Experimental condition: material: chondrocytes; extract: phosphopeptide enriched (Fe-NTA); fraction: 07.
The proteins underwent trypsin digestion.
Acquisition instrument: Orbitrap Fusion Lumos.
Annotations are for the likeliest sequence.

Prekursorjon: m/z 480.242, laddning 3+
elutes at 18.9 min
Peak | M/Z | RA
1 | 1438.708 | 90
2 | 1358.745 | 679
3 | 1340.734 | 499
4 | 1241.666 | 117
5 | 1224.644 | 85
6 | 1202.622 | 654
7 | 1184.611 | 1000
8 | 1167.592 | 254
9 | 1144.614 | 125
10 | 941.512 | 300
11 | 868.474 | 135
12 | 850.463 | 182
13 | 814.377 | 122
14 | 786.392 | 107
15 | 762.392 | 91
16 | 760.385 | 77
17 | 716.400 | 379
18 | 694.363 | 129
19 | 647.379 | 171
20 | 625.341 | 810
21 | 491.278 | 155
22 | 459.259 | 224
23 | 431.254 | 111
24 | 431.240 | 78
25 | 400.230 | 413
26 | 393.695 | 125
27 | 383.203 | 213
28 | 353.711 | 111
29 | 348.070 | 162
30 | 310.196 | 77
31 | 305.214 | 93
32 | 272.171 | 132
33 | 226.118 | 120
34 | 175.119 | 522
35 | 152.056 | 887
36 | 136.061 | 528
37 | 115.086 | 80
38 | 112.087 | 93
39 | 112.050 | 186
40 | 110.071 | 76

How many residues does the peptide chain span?
The peptide has 9 residues.

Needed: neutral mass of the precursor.
1437.704 Da, obtained as 3 × (m/z − 1.00728).

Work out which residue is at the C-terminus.
It is arginine (R).

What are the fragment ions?
175.119 = y1 | 400.230 = y3 | 625.341 = y5 | 491.278 = b2 | 647.379 = b3 | 814.377 = b4 | 383.203 = y3-NH3 | 694.363 = y6-H3PO4 | 850.463 = y7-H3PO4 | 716.400 = b4-H3PO4 | 941.512 = b6-H3PO4 | 1438.708 = prec | 112.087 = Imm-R-NH3 | 305.214 = intact tag

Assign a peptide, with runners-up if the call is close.
(tmtpro)-ADRS(ph)PQPQR, probability 99%

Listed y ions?
y1, y3 and y5.